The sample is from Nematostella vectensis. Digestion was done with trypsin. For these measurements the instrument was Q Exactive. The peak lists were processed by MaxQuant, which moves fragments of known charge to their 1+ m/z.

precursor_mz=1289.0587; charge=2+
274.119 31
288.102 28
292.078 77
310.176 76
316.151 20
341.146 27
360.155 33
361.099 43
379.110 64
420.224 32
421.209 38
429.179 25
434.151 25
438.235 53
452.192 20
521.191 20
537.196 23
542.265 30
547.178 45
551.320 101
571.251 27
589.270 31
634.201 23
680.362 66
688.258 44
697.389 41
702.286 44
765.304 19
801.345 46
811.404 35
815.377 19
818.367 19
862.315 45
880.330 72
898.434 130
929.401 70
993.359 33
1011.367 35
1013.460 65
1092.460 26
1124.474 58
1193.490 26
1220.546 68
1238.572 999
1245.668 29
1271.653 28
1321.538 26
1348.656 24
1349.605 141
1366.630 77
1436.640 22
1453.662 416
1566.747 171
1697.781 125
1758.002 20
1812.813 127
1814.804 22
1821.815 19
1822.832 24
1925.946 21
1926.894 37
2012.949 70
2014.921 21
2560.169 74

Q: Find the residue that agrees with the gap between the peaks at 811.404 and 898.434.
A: A residue mass of 87.032, that of serine (S), matches the observed gap of 87.030.

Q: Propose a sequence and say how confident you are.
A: MC[Carbamidomethyl]SWSLDMLSQPQDSMELQYK
Probability: 0.99

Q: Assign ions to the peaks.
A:
internal SW	274.12
b2+	292.08
y2+	310.18
internal SLD	316.15
internal PQD	341.15
b3-H2O+	361.10
b3+	379.11
y3-H2O+	420.22
y3-NH3+	421.21
internal C[Carbamidomethyl]SW	434.15
y3+	438.24
b4-H2O+	547.18
y4+	551.32
y5+	680.36
internal PQDSME	688.26
b6+	765.30
y6+	811.40
b7-H2O+	862.32
b7+	880.33
y7+	898.43
b8-H2O+	993.36
b8+	1011.37
y8+	1013.46
y10+	1238.57
b11-H2O+	1321.54
y11-NH3+	1349.61
y11+	1366.63
y12-NH3+	1436.64
y12+	1453.66
y13+	1566.75
y14+	1697.78
y15+	1812.81

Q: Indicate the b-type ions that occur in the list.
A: b2, b3, b6, b7 and b8.